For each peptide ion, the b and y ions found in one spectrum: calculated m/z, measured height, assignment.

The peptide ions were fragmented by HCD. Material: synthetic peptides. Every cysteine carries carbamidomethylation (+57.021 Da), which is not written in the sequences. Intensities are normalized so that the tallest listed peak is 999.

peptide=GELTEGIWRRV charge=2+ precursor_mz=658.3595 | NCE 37
187.071 999 b2
274.187 200 y2
300.155 519 b3
393.740 759 y6(2+)
401.203 280 b4
458.262 80 y7(2+)
508.785 120 y8(2+)
565.327 599 y9(2+)
599.820 240 b10(2+)
629.849 40 y10(2+)
786.473 120 y6
915.516 80 y7
1016.564 160 y8
1042.532 120 b9

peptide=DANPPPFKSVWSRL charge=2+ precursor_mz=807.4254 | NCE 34
132.102 10 y1
187.071 150 b2
288.203 10 y2
301.114 250 b3
375.235 40 y3
398.167 60 b4
438.259 20 y7(2+)
495.220 20 b5
511.793 20 y8(2+)
560.319 220 y9(2+)
561.314 70 y4
608.846 999 y10(2+)
657.372 769 y11(2+)
660.383 50 y5
714.393 30 y12(2+)
741.878 20 b13(2+)
747.415 200 y6
749.912 20 y13(2+)
875.510 80 y7
1022.578 60 y8
1119.631 380 y9
1216.684 430 y10
1313.736 130 y11

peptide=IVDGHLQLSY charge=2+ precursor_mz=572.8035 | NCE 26
182.081 809 y1
213.160 310 b2
269.113 999 y2
328.187 30 b3
382.197 210 y3
438.751 130 b8(2+)
482.267 220 b9(2+)
510.256 20 y4
522.267 90 b5
623.340 10 y5
635.351 120 b6
760.399 20 y6
763.410 669 b7
817.420 50 y7
876.494 949 b8
932.447 739 y8
963.526 579 b9
1031.516 200 y9

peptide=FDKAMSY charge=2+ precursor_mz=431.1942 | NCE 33
182.081 999 y1
263.103 70 b2
269.113 320 y2
391.198 60 b3
400.154 30 y3
462.235 240 b4
593.275 60 b5
599.286 150 y5
680.307 70 b6
714.313 150 y6

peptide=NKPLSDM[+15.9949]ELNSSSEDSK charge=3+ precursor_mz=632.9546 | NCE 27
147.113 20 y1
234.145 150 y2
243.145 250 b2
328.174 30 b6(2+)
349.172 70 y3
370.159 20 y7(2+)
401.692 90 b7(2+)
427.180 50 y8(2+)
453.282 80 b4
466.213 270 b8(2+)
478.214 40 y4
483.722 40 y9(2+)
522.755 80 b9(2+)
540.314 30 b5
565.246 170 y5
579.777 60 b10(2+)
621.761 30 y11(2+)
623.293 70 b11(2+)
652.278 310 y6
655.341 110 b6
739.310 519 y7
802.376 180 b7
827.859 360 y15(2+)
853.353 999 y8
931.419 539 b8
966.437 170 y9
1044.503 100 b9
1095.480 60 y10
1158.546 20 b10
1444.574 20 y13

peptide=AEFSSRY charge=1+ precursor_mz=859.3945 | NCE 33
201.087 360 b2
338.182 130 y2
348.155 330 b3
425.214 80 y3
435.187 80 b4
512.246 100 y4
659.315 999 y5
678.321 519 b6

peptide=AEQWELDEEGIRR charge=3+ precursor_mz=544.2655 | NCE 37
175.119 330 y1
201.087 370 b2
251.166 150 y4(2+)
315.688 180 y5(2+)
329.146 120 b3
380.209 859 y6(2+)
437.723 290 y7(2+)
494.265 619 y8(2+)
501.326 120 y4
558.786 739 y9(2+)
630.368 40 y5
651.826 999 y10(2+)
715.855 290 y11(2+)
759.411 110 y6
780.376 100 y12(2+)
874.438 60 y7
987.522 50 y8
1116.564 30 y9

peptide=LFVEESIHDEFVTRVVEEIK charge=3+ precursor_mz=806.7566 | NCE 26
147.113 80 y1
260.197 220 y2
261.160 460 b2
360.228 110 b3
389.239 30 y3
489.271 50 b4
610.356 40 y10(2+)
618.313 50 b5
674.877 50 y11(2+)
705.345 30 b6
732.391 80 y12(2+)
800.920 230 y13(2+)
857.462 90 y14(2+)
900.978 270 y15(2+)
901.460 250 b15(2+)
950.994 40 b16(2+)
955.488 30 b8
965.499 270 y16(2+)
1015.515 60 b17(2+)
1030.021 549 y17(2+)
1070.515 50 b9
1079.555 689 y18(2+)
1080.036 999 b18(2+)
1136.578 50 b19(2+)
1153.089 60 y19(2+)

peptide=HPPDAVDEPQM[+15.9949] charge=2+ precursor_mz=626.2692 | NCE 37
166.053 999 y1
235.119 509 b2
294.112 180 y2
309.156 20 b6(2+)
391.165 859 y3
447.199 80 b4
518.236 230 b5
617.304 250 b6
732.331 480 b7
861.374 889 b8
958.427 30 b9
1086.485 110 b10

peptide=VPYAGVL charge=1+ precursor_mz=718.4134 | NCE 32
132.102 10 y1
197.128 460 b2
231.170 40 y2
288.192 20 y3
359.229 50 y4
360.192 350 b3
431.229 390 b4
488.250 999 b5
522.292 30 y5
587.319 360 b6
619.345 420 y6

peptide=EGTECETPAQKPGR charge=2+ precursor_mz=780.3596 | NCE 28
175.119 40 y1
232.140 50 y2
288.119 50 b3
329.193 859 y3
417.162 50 b4
457.288 300 y4
572.282 230 y10(2+)
577.192 50 b5
585.347 80 y5
636.804 160 y11(2+)
656.384 60 y6
687.328 160 y12(2+)
706.235 80 b6
715.838 190 y13(2+)
753.437 999 y7
807.283 190 b7
854.484 430 y8
983.527 250 y9
1103.431 130 b10
1143.557 250 y10
1231.526 80 b11
1272.600 60 y11